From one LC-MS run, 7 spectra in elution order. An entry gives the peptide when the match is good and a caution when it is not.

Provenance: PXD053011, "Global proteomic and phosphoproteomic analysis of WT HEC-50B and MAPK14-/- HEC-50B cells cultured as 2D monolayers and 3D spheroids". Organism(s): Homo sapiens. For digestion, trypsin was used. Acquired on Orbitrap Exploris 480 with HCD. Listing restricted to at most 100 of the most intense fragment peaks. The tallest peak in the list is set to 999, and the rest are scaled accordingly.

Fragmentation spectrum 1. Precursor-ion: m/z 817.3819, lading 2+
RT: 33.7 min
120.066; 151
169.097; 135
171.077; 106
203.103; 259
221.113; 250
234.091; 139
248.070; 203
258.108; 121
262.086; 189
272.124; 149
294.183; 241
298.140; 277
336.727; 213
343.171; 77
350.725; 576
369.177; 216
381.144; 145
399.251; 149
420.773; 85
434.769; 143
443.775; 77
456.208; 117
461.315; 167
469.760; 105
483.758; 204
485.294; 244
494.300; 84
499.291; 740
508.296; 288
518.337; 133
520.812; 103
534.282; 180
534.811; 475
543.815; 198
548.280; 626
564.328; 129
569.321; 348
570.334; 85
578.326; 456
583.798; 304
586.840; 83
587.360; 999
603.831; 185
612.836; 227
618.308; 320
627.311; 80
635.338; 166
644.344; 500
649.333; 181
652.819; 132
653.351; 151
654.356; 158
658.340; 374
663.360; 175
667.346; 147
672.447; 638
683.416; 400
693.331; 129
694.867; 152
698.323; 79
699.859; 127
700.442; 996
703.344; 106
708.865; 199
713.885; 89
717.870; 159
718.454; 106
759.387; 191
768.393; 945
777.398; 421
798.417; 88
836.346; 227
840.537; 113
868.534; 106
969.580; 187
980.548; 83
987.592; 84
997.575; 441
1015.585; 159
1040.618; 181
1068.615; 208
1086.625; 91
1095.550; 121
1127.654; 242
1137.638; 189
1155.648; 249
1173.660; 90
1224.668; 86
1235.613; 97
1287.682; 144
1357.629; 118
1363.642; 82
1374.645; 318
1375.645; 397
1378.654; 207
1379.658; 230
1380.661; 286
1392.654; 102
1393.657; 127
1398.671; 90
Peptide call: [TMTpro]-RGS[Phospho]LPAEASC[Carbamidomethyl]TT
Conf.: almost certain, 99%
Theoretical neutral mass: 1632.7503 Da | From protein: Isoform 2 of Synaptopodin (SYNPO, Q8N3V7-2) | Protein's organism: Homo sapiens
Fragment matches: 120.066 (y1) | 221.113 (y2) | 381.144 (y3) | 836.346 (y8) | 461.315 (b1) | 518.337 (b2) | 798.417 (b4) | 483.758 (b6 2+) | 1095.550 (b7) | 548.280 (b7 2+) | 583.798 (b8 2+) | 627.311 (b9 2+) | 203.103 (y2-H2O) | 587.360 (b3-H3PO4) | 700.442 (b4-H3PO4) | 868.534 (b6-H3PO4) | 434.769 (b6-H3PO4 2+) | 997.575 (b7-H3PO4) | 499.291 (b7-H3PO4 2+) | 1068.615 (b8-H3PO4) | 534.811 (b8-H3PO4 2+) | 1155.648 (b9-H3PO4) | 1235.613 (b9-H2O) | 578.326 (b9-H3PO4 2+) | 618.308 (b9-H2O 2+) | 658.340 (b10-H3PO4 2+) | 698.323 (b10-H2O 2+) | 708.865 (b11-H3PO4 2+) | 768.393 (p-H3PO4 2+) | 169.097 (internal-PA) | 234.091 (internal-C[Carbamidomethyl]T-CO) | 248.070 (internal-SC[Carbamidomethyl]) | 262.086 (internal-C[Carbamidomethyl]T) | 272.124 (internal-AEA) | 298.140 (internal-PAE) | 369.177 (internal-PAEA) | 456.208 (internal-PAEAS)

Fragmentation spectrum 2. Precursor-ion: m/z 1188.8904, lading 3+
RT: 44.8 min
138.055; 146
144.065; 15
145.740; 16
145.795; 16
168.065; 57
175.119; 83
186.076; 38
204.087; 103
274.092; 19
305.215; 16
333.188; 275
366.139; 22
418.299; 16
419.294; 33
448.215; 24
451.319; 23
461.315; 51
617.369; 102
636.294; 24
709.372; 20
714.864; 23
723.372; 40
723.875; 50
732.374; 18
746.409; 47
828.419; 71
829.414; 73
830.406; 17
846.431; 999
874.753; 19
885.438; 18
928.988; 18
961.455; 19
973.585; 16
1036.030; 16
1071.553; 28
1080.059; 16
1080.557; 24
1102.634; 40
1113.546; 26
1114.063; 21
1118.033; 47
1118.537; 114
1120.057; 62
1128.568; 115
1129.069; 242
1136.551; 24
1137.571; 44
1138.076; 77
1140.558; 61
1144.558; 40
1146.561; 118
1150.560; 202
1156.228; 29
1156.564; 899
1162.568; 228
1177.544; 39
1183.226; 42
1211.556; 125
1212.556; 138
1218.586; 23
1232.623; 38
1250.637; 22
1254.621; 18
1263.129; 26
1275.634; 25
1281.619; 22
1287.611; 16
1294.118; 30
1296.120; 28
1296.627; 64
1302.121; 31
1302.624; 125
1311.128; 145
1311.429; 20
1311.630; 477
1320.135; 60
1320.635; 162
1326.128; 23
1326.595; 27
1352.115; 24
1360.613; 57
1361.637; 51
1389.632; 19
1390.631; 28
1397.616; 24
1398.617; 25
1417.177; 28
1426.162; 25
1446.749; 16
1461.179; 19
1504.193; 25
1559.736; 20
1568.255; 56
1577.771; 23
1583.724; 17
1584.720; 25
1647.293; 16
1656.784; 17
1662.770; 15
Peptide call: [TMTpro]-RSS[Phospho]EASQAEGRPQNVSVADSYDPISTDASR
Conf.: about even, 50%
Alternatives: [TMTpro]-RS[Phospho]SEASQAEGRPQNVSVADSYDPISTDASR (less likely, 35%); [TMTpro]-RSSEAS[Phospho]QAEGRPQNVSVADSYDPISTDASR (less likely, 10%)
Positional isomers that this scan does not fully resolve.
From protein: Transcriptional activator GLI3 (GLI3, P10071) | Protein's organism: Homo sapiens
Fragment matches, assuming the first: 175.119 (y1) | 333.188 (y3) | 448.215 (y4) | 636.294 (y6) | 846.431 (y8) | 961.455 (y9) | 1211.556 (y11) | 1326.595 (y12) | 1397.616 (y13) | 1583.724 (y15) | 1118.033 (y21 2+) | 461.315 (b1) | 1120.057 (b18 2+) | 1177.544 (b19 2+) | 828.419 (y8-H2O) | 829.414 (y8-NH3) | 1352.115 (y26-H2O 2+) | 617.369 (b3-H3PO4) | 746.409 (b4-H3PO4) | 1232.623 (b9-H3PO4) | 723.372 (b11-H3PO4 2+) | 1128.568 (b19-H3PO4 2+) | 1212.556 (b20-NH3 2+) | 1311.128 (b22-H3PO4 2+) | 1156.228 (p-H3PO4 3+) | 1183.226 (p-NH3 3+) | 305.215 (cleaved tag) | 723.875 (b11-H3PO4 2+ isotope) | 1118.537 (y21 2+ isotope) | 1129.069 (b19-H3PO4 2+ isotope) | 1398.617 (y13 isotope) | 1584.720 (y15 isotope)

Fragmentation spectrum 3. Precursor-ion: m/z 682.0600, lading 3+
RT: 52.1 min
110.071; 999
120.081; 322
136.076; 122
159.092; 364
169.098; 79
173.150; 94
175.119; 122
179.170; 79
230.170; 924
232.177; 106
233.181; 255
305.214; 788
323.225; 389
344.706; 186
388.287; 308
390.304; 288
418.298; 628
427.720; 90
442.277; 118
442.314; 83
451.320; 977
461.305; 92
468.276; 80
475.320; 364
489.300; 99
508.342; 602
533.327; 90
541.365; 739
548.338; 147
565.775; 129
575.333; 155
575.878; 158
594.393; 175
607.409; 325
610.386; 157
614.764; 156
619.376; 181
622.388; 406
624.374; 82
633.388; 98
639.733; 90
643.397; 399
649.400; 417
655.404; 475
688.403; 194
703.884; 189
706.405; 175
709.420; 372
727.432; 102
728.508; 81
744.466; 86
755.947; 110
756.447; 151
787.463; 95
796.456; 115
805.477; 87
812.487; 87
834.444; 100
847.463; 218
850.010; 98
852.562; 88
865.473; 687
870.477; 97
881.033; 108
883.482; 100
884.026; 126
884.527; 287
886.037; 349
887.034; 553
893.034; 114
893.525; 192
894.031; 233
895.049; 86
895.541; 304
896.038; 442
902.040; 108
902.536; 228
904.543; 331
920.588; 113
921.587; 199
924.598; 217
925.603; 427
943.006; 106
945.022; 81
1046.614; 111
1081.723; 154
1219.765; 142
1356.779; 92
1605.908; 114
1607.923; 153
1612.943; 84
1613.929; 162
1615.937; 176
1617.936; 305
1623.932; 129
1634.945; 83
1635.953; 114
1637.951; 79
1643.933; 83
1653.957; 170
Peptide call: [TMTpro]-LGFSSS[Phospho]PTK[TMTpro]K[TMTpro]
Conf.: almost certain, 99%
Theoretical neutral mass: 2043.1587 Da | From protein: Protein AHNAK2 (AHNAK2, Q8IVF2) | Protein's organism: Homo sapiens
Fragment matches: 451.320 (y1) | 442.314 (y2 2+) | 1081.723 (y4) | 541.365 (y4 2+) | 418.298 (b1) | 475.320 (b2) | 622.388 (b3) | 709.420 (b4) | 796.456 (b5) | 575.878 (y5-H3PO4 2+) | 865.473 (b6-H3PO4) | 390.304 (a1) | 594.393 (a3) | 649.400 (p-H3PO4 3+) | 120.081 (immonium F) | 305.214 (cleaved tag)

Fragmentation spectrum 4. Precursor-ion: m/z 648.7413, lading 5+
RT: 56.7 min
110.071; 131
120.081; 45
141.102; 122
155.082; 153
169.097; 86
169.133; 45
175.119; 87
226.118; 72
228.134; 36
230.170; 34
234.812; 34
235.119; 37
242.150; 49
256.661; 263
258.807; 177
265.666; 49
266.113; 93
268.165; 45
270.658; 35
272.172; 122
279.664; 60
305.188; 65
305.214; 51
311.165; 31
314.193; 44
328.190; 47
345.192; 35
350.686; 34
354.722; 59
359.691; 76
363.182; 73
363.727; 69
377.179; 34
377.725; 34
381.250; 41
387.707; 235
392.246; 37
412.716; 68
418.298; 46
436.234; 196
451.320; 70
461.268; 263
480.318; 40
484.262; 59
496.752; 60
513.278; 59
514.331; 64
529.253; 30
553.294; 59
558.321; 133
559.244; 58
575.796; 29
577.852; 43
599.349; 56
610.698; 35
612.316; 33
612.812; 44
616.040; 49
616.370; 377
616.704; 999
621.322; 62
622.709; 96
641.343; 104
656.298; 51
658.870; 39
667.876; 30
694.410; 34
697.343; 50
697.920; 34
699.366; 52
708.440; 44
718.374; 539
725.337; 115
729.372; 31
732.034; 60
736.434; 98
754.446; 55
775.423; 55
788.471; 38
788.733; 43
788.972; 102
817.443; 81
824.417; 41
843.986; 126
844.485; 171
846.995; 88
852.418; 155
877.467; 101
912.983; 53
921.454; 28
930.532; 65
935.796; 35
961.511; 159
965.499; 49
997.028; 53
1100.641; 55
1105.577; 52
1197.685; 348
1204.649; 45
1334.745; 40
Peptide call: [TMTpro]-SS[Phospho]PPVLQGPAPAGFSQHPGLLVPHTHAR
Conf.: almost certain, 98%
Theoretical neutral mass: 3238.6726 Da | From protein: Protein transport protein Sec16A (SEC16A, O15027) | Protein's organism: Homo sapiens
Fragment matches: 175.119 (y1) | 484.262 (y4) | 621.322 (y5) | 311.165 (y5 2+) | 718.374 (y6) | 359.691 (y6 2+) | 817.443 (y7) | 930.532 (y8) | 1100.641 (y10) | 1197.685 (y11) | 599.349 (y11 2+) | 1334.745 (y12) | 667.876 (y12 2+) | 775.423 (y14 2+) | 877.467 (y16 2+) | 912.983 (y17 2+) | 961.511 (y18 2+) | 641.343 (y18 3+) | 997.028 (y19 2+) | 392.246 (b1) | 559.244 (b2) | 656.298 (b3) | 852.418 (b5) | 965.499 (b6) | 350.686 (y6-H2O 2+) | 658.870 (y12-H2O 2+) | 461.268 (b2-H3PO4) | 558.321 (b3-H3PO4) | 754.446 (b5-H3PO4) | 226.118 (internal-GPA) | 268.165 (internal-PGL) | 381.250 (internal-PGLL) | 480.318 (internal-PGLLV) | 110.071 (immonium H) | 120.081 (immonium F) | 305.214 (cleaved tag)

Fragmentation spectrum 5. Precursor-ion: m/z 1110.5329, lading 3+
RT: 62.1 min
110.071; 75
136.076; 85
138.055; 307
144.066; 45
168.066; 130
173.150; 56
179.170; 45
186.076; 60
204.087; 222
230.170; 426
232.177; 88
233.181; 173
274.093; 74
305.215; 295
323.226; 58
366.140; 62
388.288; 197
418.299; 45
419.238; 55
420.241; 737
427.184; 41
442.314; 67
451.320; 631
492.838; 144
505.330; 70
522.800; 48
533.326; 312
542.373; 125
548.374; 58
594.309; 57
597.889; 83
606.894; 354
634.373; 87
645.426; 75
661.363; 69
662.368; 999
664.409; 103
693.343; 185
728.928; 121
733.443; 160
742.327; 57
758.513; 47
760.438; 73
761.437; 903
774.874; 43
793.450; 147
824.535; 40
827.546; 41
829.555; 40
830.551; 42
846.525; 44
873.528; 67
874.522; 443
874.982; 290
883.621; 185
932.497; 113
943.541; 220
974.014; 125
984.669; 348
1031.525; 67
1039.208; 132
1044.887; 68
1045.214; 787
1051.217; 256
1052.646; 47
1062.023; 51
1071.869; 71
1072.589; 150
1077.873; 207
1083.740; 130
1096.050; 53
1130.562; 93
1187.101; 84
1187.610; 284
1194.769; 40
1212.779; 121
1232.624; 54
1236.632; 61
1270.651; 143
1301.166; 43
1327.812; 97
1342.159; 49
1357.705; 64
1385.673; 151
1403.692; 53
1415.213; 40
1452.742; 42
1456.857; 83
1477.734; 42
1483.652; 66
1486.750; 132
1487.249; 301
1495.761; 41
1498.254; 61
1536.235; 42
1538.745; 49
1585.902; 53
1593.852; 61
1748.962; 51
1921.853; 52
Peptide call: [TMTpro]-DIEVLS[Phospho]EDT[Phospho]DYEEDEVTK[TMTpro]K[TMTpro]
Conf.: almost certain, 99%
Theoretical neutral mass: 3328.5710 Da | From protein: AT-rich interactive domain-containing protein 4B (ARID4B, Q4LE39) | Protein's organism: Homo sapiens
Fragment matches: 451.320 (y1) | 883.621 (y2) | 442.314 (y2 2+) | 984.669 (y3) | 492.838 (y3 2+) | 1083.740 (y4) | 542.373 (y4 2+) | 1212.779 (y5) | 606.894 (y5 2+) | 1327.812 (y6) | 664.409 (y6 2+) | 1456.857 (y7) | 728.928 (y7 2+) | 1585.902 (y8) | 793.450 (y8 2+) | 1748.962 (y9) | 874.982 (y9 2+) | 932.497 (y10 2+) | 420.241 (b1) | 533.326 (b2) | 662.368 (b3) | 761.437 (b4) | 874.522 (b5) | 1194.769 (y5-H2O) | 597.889 (y5-H2O 2+) | 974.014 (y11-H3PO4 2+) | 1031.525 (y12-H3PO4 2+) | 1096.050 (y13-H3PO4 2+) | 943.541 (b6-H3PO4) | 1072.589 (b7-H3PO4) | 1187.610 (b8-H3PO4) | 1483.652 (b10-H3PO4) | 505.330 (a2) | 634.373 (a3) | 733.443 (a4) | 846.525 (a5) | 1077.873 (p-H3PO4 3+) | 136.076 (immonium Y) | 305.215 (cleaved tag)

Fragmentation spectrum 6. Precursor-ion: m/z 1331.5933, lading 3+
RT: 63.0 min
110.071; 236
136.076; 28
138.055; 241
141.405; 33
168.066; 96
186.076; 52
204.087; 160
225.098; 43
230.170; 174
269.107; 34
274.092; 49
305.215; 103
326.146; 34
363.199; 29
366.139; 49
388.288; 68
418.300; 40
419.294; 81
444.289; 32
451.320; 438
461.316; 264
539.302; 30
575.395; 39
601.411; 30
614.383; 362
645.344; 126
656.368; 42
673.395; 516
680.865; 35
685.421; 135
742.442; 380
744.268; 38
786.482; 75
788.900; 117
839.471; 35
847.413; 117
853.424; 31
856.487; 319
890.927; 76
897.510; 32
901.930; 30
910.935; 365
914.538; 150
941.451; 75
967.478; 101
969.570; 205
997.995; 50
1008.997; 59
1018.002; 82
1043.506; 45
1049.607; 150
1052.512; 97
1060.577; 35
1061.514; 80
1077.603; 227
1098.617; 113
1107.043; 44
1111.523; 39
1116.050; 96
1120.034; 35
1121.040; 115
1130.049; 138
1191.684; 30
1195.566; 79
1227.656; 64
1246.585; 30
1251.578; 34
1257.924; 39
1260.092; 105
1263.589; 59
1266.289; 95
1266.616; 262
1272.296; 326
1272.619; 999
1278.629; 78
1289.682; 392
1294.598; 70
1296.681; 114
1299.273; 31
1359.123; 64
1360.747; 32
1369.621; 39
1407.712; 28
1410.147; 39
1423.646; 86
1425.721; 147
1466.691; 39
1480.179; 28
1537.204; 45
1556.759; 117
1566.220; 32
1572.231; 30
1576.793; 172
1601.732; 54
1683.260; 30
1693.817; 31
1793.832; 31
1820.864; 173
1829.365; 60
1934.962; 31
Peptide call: [TMTpro]-RPDIQYPDATDEDIT[Phospho]SHMES[Phospho]EELNGAYK[TMTpro]
Conf.: about even, 50%
Alternatives: [TMTpro]-RPDIQYPDATDEDITS[Phospho]HMES[Phospho]EELNGAYK[TMTpro] (about even, 45%)
Positional isomers that this scan does not fully resolve.
From protein: Osteopontin (SPP1, P10451) | Protein's organism: Homo sapiens
Fragment matches, assuming the first: 451.320 (y1) | 614.383 (y2) | 685.421 (y3) | 742.442 (y4) | 856.487 (y5) | 969.570 (y6) | 1098.617 (y7) | 1227.656 (y8) | 461.316 (b1) | 673.395 (b3) | 786.482 (b4) | 914.538 (b5) | 1077.603 (b6) | 539.302 (b6 2+) | 1289.682 (b8) | 645.344 (b8 2+) | 680.865 (b9 2+) | 1576.793 (b11) | 788.900 (b11 2+) | 853.424 (b12 2+) | 1820.864 (b13) | 910.935 (b13 2+) | 967.478 (b14 2+) | 1296.681 (y9-H3PO4) | 1425.721 (y10-H3PO4) | 1556.759 (y11-H3PO4) | 1693.817 (y12-H3PO4) | 847.413 (y12-H3PO4 2+) | 890.927 (y13-H3PO4 2+) | 656.368 (b3-NH3) | 897.510 (b5-NH3) | 1060.577 (b6-NH3) | 901.930 (b13-H2O 2+) | 1008.997 (b15-H3PO4 2+) | 1052.512 (b16-H3PO4 2+) | 1121.040 (b17-H3PO4 2+) | 1049.607 (a6) | 225.098 (internal-SH) | 269.107 (internal-HM) | 110.071 (immonium H) | 136.076 (immonium Y) | 305.215 (cleaved tag)

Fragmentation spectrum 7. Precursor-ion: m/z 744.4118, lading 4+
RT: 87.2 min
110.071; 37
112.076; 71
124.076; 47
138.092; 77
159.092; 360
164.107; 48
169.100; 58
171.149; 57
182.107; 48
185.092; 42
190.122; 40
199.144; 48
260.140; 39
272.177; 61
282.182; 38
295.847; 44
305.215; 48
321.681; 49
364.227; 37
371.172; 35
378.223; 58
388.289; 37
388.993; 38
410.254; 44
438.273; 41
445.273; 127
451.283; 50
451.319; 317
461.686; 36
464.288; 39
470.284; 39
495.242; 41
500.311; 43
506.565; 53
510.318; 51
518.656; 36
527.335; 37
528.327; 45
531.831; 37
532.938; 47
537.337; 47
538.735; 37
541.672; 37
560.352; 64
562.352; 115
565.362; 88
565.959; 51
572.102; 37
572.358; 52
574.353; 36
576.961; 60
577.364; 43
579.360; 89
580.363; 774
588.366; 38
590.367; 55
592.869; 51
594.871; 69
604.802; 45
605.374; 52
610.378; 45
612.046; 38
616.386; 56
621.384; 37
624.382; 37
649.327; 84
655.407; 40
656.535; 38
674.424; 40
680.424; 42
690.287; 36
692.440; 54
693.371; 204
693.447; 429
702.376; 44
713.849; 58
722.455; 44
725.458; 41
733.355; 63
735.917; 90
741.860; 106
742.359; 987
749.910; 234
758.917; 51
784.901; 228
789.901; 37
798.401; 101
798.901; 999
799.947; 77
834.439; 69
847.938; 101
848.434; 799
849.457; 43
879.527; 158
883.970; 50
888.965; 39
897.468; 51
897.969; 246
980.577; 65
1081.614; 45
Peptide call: [TMTpro]-AS[Phospho]PLRSETAEGIVVVTTWIEK[TMTpro]
Conf.: almost certain, 98%
Theoretical neutral mass: 2973.6073 Da | From protein: RNA N(6)-adenosine-methyltransferase METTL16 (METTL16, Q86W50) | Protein's organism: Homo sapiens
Fragment matches: 451.319 (y1) | 580.363 (y2) | 693.447 (y3) | 879.527 (y4) | 980.577 (y5) | 1081.614 (y6) | 649.327 (b9 2+) | 713.849 (b10 2+) | 742.359 (b11 2+) | 798.901 (b12 2+) | 848.434 (b13 2+) | 897.969 (b14 2+) | 562.352 (y2-H2O) | 445.273 (b2-H3PO4) | 655.407 (b4-H3PO4) | 604.802 (b8-H2O 2+) | 693.371 (b11-H3PO4 2+) | 733.355 (b11-H2O 2+) | 749.910 (b12-H3PO4 2+) | 789.901 (b12-H2O 2+) | 888.965 (b14-H2O 2+) | 171.149 (internal-VV-CO) | 199.144 (internal-VV) | 159.092 (immonium W) | 305.215 (cleaved tag)